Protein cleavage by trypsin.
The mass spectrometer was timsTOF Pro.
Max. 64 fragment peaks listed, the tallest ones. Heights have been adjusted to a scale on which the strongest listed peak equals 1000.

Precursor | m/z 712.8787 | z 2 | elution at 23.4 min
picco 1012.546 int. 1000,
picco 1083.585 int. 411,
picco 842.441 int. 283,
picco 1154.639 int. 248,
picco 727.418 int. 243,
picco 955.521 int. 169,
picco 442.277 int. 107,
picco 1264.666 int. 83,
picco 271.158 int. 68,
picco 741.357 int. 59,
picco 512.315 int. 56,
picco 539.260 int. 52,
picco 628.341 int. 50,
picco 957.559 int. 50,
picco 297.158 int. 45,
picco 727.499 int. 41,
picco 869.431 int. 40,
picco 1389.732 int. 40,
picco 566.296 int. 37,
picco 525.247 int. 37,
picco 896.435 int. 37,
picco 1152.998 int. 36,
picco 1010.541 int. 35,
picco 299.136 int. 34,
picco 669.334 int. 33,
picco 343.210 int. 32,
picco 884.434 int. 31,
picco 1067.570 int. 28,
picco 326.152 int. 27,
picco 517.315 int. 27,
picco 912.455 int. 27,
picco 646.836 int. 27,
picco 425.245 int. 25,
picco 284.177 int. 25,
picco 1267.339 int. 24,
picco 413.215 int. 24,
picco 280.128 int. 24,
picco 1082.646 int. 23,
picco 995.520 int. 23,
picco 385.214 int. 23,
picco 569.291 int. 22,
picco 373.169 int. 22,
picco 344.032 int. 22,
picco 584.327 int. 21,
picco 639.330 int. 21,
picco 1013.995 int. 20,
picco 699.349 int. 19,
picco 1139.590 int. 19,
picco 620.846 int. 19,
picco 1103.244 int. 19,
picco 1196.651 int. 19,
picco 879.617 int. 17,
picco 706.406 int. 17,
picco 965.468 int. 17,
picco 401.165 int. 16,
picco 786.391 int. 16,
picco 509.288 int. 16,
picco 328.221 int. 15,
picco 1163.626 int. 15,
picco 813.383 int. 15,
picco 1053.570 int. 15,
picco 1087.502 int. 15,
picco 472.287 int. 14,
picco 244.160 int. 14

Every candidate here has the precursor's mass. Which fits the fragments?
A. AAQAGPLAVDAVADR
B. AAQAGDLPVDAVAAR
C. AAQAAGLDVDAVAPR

Option C, AAQAAGLDVDAVAPR. Ion matches (b and y): 2 for A, 2 for B and 11 for C.

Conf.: almost certain
Labelled peaks:
y3 +APR: 343.21
y4 +V: 442.28
y6 +DA: 628.34
y7 +V: 727.42
y8 +D: 842.44
y9 +L: 955.52
y10 +G: 1012.55
y11 +A: 1083.59
y12 +A: 1154.64
b5: 413.22
b10: 912.46
y4-NH3: 425.25
y10-NH3: 995.52
y12-NH3++: 569.29
y13-H2O: 1264.67
b7-NH3: 566.30
b11-H2O: 965.47
DVDA internal: 401.17